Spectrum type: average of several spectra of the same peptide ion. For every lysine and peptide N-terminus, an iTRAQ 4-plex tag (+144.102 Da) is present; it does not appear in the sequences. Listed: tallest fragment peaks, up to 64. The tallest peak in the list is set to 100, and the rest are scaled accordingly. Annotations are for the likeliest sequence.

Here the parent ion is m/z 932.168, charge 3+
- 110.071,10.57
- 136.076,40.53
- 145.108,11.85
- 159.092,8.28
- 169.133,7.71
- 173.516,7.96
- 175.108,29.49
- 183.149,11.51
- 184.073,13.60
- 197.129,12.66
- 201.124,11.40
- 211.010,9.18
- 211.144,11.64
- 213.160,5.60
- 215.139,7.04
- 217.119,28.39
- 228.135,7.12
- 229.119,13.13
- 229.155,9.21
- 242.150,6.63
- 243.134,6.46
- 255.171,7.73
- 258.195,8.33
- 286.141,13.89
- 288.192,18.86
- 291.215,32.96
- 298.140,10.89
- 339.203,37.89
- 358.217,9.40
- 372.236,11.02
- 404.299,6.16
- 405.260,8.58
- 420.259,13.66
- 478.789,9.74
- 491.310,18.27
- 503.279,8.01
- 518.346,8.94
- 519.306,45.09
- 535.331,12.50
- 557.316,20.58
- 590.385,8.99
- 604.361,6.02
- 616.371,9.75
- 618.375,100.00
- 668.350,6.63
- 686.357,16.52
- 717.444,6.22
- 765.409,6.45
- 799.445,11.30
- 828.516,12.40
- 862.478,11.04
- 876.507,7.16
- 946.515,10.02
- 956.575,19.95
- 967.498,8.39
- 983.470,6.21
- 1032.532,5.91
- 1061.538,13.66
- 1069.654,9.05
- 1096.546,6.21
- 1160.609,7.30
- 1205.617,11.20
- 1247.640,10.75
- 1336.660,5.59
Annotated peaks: 291.215 y1 +K, 420.259 y2 +E, 557.316 y3 +H, 686.357 y4 +E, 799.445 y5 +I, 946.515 y6 +F, 1061.538 y7 +D, 1160.609 y8 +V, 1247.640 y9 +S, 258.195 b1 +L, 372.236 b2 +N, 519.306 b3 +F, 618.375 b4 +V, 828.516 b6 +PL, 956.575 b7 +Q, 1069.654 b8 +I, 668.350 y4-H2O, 491.310 a3, 590.385 a4, 169.133 internal VP-CO, 183.149 internal PL-CO, 197.129 internal VP, 201.124 internal VE-CO, 211.144 internal PL, 213.160 internal IV, 215.139 internal IE-CO, 229.119 internal VE, 242.150 internal LQ, 243.134 internal IE, 339.203 internal PLQ, 110.071 imm. H, 136.076 imm. Y, 145.108 whole tag
Peptide: LNFVPLQIVESYSVDFIEHEK (almost certain)
Modifications: only the fixed ones
Explained intensity: 64%
Order taken from the database: P5-L6, V9-Y12

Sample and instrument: Sample: Plasmodium falciparum. Which fragmentation method? HCD.